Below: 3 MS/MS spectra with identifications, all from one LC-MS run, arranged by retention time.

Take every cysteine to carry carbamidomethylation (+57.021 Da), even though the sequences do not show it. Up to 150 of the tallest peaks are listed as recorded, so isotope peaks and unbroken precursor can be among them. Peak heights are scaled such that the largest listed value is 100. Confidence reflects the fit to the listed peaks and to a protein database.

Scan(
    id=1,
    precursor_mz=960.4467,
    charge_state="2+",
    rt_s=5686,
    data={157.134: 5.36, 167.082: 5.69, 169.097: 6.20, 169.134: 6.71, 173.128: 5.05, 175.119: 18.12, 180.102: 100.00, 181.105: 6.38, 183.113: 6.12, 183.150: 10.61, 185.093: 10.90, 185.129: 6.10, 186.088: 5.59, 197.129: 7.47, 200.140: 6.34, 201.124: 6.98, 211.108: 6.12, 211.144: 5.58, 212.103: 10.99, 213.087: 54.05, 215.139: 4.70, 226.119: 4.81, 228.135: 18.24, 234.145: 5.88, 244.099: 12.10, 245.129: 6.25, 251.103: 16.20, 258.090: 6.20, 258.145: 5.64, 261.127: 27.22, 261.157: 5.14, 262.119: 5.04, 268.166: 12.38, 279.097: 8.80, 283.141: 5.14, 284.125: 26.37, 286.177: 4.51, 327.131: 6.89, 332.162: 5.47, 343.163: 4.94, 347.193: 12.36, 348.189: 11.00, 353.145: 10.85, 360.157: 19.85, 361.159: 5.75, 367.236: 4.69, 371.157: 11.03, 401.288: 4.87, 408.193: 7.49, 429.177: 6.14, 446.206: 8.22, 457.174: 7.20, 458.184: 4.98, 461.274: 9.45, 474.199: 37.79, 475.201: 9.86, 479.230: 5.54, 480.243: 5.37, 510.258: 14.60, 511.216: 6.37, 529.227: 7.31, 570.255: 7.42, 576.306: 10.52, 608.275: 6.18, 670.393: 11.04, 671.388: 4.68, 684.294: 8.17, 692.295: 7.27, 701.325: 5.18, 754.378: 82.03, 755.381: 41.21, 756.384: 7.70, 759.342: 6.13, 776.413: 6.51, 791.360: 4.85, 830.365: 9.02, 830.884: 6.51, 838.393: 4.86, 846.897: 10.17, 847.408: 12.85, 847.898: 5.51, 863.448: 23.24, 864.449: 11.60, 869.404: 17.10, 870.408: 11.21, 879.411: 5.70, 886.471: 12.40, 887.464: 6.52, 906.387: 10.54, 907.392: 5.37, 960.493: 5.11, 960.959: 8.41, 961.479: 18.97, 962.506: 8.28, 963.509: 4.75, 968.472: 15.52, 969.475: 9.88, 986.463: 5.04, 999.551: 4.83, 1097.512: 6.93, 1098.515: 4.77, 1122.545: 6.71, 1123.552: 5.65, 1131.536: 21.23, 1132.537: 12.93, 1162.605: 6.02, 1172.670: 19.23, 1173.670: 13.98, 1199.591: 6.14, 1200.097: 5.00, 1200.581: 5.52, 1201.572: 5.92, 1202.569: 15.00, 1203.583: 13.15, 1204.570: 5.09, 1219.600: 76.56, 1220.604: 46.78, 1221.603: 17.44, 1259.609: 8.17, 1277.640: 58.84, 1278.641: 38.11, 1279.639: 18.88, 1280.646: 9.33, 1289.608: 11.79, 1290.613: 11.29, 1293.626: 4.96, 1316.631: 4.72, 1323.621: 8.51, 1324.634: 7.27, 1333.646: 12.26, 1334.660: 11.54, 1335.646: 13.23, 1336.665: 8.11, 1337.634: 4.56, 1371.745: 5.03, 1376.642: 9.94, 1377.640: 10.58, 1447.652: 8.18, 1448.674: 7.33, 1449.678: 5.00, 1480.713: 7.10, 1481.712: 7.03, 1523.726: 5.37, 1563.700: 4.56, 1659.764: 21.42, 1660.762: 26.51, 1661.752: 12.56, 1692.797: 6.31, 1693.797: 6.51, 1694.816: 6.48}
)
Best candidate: LM(+15.99)PDASSAYVDPFYAEK
Certainty: firm
Elemental formula: C87H126N18O29S
Share of listed intensity explained: 29%
Ions assigned:
754.378 → y6
755.381 → y6 iso1
261.127 → b2
1660.762 → y15 iso1
284.125 → int. PDA
1659.764 → y15
1131.536 → y9
360.157 → int. DPF
869.404 → y7
968.472 → y8
1202.569 → y10
510.258 → y4
1203.583 → y10 iso1
1132.537 → y9 iso1
1661.752 → y15 iso2
347.193 → y3
1289.608 → y11
1290.613 → y11 iso1
870.408 → y7 iso1
371.157 → int. PDAS
1377.640 → y12 iso1
1376.642 → y12
969.475 → y8 iso1
756.384 → y6 iso2
408.193 → int. PFY
197.129 → b2-CH4SO
529.227 → int. PDASSA
511.216 → int. FYAE
608.275 → int. PFYAE
361.159 → int. DPF iso1
258.145 → y2-H2O
479.230 → int. PFYA
480.243 → b5-CH4SO

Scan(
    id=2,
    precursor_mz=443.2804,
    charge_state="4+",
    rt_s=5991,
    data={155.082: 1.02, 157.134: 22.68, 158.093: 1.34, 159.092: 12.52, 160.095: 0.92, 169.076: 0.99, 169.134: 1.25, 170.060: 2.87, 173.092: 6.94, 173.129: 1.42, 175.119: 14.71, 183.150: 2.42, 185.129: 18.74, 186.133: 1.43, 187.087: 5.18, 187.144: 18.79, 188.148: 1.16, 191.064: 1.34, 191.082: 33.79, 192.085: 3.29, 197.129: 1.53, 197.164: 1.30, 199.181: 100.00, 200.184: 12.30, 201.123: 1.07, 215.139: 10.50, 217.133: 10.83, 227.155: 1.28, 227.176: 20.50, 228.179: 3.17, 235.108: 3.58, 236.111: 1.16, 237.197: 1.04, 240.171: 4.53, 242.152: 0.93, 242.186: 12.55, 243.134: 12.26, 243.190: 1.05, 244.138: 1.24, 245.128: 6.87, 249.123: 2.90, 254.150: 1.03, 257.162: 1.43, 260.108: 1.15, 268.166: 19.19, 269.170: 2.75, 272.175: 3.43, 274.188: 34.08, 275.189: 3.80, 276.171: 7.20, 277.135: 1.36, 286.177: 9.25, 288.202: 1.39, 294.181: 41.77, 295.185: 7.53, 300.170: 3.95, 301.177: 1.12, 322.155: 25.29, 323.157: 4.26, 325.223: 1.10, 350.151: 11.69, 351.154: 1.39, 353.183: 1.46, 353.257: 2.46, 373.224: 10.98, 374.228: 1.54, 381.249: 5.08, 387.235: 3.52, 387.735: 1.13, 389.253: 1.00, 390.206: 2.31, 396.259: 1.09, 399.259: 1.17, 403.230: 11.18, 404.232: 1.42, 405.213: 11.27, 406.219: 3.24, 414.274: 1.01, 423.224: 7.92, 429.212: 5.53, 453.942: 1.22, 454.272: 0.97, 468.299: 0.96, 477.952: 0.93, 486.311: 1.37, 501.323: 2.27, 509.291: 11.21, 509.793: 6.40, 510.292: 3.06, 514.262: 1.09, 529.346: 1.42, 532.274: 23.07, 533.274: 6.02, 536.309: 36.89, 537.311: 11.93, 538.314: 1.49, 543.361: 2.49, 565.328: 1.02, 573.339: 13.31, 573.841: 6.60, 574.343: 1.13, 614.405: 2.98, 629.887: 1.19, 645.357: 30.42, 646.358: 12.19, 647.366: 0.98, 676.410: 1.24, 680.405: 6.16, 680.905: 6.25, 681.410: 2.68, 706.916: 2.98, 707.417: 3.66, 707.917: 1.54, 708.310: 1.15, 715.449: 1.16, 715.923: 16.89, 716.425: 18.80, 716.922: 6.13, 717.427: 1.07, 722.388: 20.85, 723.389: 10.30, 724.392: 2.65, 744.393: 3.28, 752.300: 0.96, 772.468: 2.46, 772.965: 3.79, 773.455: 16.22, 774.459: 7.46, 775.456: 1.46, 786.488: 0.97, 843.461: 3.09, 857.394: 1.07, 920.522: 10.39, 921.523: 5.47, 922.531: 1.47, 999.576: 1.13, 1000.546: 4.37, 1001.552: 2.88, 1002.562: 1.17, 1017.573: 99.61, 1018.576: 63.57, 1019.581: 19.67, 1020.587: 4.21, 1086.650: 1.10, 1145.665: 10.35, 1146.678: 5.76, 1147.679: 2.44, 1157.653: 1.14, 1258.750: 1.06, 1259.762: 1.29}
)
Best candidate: LIIATIKPFKLEEVR
Certainty: firm
Elemental formula: C84H144N20O21
Share of listed intensity explained: 71%
Ions assigned:
199.181 → a2
1017.573 → y8
1018.576 → y8 iso1
274.188 → y2
645.357 → y5
532.274 → y4
157.134 → int. IA-CO
227.176 → b2
1019.581 → y8 iso2
268.166 → int. IAT-H2O
716.425 → y12^2 iso1
187.144 → int. TI-CO
185.129 → int. IA
715.923 → y12^2
773.455 → y6
175.119 → y1
573.339 → y9^2
242.186 → int. IK
200.184 → a2 iso1
243.134 → int. LE
646.358 → y5 iso1
509.291 → y8^2
403.230 → y3
373.224 → int. KPF
217.133 → int. PF-CO
215.139 → int. TI
920.522 → y7
1145.665 → y9
286.177 → int. IAT
774.459 → y6 iso1
276.171 → int. FK
173.092 → int. AT
245.128 → int. PF
573.841 → y9^2 iso1
509.793 → y8^2 iso1
680.905 → y11^2 iso1
680.405 → y11^2
716.922 → y12^2 iso2
533.274 → y4 iso1
1146.678 → y9 iso1
921.523 → y7 iso1
1000.546 → y8-NH3
1020.587 → y8 iso3
275.189 → y2 iso1
772.965 → y13^2 iso1
707.417 → y12-NH3^2
744.393 → int. PFKLEE
228.179 → b2 iso1
510.292 → y8^2 iso2
706.916 → y12-H2O^2
1001.552 → y8-NH3 iso1
269.170 → int. IAT-H2O iso1
681.410 → y11^2 iso2
772.468 → y13^2
1147.679 → y9 iso2
374.228 → int. KPF iso1
707.917 → y12-NH3^2 iso1
197.129 → int. TI-H2O
922.531 → y7 iso2
775.456 → y6 iso2
257.162 → y2-NH3
186.133 → int. IA iso1
404.232 → y3 iso1
486.311 → int. IKPF
158.093 → y1-NH3
1259.762 → y10 iso1
244.138 → int. LE iso1
453.942 → y11^3
399.259 → int. IIAT
1002.562 → y8-NH3 iso2
188.148 → int. TI-CO iso1
574.343 → y9^2 iso2
514.262 → y4-H2O
717.427 → y12^2 iso3
1258.750 → y10
243.190 → int. IK iso1
155.082 → int. AT-H2O
414.274 → int. ATIK
389.253 → int. FKL
647.366 → y5 iso2
454.272 → y11^3 iso1

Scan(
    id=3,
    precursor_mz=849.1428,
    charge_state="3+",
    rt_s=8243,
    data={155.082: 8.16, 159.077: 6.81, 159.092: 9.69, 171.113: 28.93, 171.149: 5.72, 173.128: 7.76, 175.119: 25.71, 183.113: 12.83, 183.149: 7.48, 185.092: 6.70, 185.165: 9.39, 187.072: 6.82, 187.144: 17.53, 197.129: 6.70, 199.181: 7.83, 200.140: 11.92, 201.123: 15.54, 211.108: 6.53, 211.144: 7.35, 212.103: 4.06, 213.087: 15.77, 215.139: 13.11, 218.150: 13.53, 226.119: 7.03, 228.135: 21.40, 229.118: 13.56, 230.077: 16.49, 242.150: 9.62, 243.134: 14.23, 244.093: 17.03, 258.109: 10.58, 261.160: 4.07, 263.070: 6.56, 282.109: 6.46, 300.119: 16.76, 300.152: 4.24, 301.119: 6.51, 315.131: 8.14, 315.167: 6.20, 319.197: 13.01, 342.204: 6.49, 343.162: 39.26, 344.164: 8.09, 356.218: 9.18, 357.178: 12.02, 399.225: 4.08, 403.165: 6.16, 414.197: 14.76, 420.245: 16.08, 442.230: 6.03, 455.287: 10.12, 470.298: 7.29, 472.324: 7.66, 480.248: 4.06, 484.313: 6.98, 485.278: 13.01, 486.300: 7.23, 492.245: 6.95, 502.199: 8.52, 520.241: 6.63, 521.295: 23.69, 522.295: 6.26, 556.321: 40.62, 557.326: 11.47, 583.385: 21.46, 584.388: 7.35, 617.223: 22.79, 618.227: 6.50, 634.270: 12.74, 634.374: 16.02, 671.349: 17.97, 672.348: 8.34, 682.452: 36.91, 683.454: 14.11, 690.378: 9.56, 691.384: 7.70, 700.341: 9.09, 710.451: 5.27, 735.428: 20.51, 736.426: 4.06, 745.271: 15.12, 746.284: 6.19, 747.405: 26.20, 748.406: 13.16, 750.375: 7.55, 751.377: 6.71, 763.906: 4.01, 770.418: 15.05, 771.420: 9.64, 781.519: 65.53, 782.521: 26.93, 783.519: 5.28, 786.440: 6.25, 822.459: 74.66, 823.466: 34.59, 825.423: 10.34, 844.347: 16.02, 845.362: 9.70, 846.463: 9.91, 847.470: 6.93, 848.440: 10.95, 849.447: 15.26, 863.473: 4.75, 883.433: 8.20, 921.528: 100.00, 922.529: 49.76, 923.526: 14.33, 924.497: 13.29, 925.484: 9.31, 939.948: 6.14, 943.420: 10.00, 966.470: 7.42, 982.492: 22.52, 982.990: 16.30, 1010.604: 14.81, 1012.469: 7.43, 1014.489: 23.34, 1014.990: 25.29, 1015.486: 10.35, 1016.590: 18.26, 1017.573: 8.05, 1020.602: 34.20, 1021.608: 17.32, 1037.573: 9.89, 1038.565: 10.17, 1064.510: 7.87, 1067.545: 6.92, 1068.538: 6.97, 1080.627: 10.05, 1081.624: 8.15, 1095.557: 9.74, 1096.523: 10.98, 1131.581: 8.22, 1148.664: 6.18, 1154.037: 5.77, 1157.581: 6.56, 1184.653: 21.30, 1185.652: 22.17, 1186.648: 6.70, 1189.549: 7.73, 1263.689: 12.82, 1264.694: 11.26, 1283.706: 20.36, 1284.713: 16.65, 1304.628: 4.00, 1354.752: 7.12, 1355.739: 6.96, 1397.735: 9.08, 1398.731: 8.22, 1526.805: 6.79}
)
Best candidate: VKLEIVVPDSMADQVVSTITTTAK
Certainty: firm
Elemental formula: C111H193N27O38S
Share of listed intensity explained: 45%
Ions assigned:
921.528 → y9
822.459 → y8
781.519 → b7
922.529 → y9 iso1
343.162 → int. DQV
682.452 → b6
823.466 → y8 iso1
1020.602 → y10
782.521 → b7 iso1
521.295 → y5
617.223 → int. PDSMAD
583.385 → b5
735.428 → y7
1021.608 → y10 iso1
300.119 → int. PDS
420.245 → y4
634.374 → y6
201.123 → y2-NH3
414.197 → int. ADQV
923.526 → y9 iso2
683.454 → b6 iso1
218.150 → y2
319.197 → y3
1263.689 → y12
200.140 → y2-H2O
1264.694 → y12 iso1
1038.565 → y20^2
455.287 → int. LEIV
1080.627 → b10
356.218 → int. LEI
1397.735 → b13
502.199 → int. PDSMA
1398.731 → b13 iso1
1081.624 → b10 iso1
315.131 → int. ADQ
344.164 → int. DQV iso1
584.388 → b5 iso1
211.144 → b2-NH3
470.298 → b4
484.313 → int. KLEI
618.227 → int. PDSMAD iso1
342.204 → int. EIV
282.109 → int. PDS-H2O
522.295 → y5 iso1
1148.664 → y11
442.230 → int. DQVV
783.519 → b7 iso2
736.426 → y7 iso1

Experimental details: Digestion of the proteins employed trypsin. Which instrument? Q Exactive.